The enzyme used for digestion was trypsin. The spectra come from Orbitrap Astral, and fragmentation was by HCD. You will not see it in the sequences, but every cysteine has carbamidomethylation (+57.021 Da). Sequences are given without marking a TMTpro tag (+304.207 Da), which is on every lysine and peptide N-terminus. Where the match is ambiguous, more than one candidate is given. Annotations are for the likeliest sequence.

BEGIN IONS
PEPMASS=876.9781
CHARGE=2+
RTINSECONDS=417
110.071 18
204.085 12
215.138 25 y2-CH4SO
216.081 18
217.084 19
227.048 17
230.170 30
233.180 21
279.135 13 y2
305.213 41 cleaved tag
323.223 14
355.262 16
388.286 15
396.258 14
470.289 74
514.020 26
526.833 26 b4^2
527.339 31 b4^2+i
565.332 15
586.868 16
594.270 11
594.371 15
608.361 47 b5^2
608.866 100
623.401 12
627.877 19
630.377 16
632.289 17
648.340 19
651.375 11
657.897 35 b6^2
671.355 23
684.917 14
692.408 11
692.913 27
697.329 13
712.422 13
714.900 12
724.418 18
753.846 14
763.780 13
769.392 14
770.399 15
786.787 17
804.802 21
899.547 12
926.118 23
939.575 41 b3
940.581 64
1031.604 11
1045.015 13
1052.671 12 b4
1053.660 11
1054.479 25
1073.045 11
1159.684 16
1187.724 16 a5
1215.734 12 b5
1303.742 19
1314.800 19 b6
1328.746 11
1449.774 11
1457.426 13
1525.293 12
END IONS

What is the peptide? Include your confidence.
1. KSDIYVCM[Oxidation]I	98%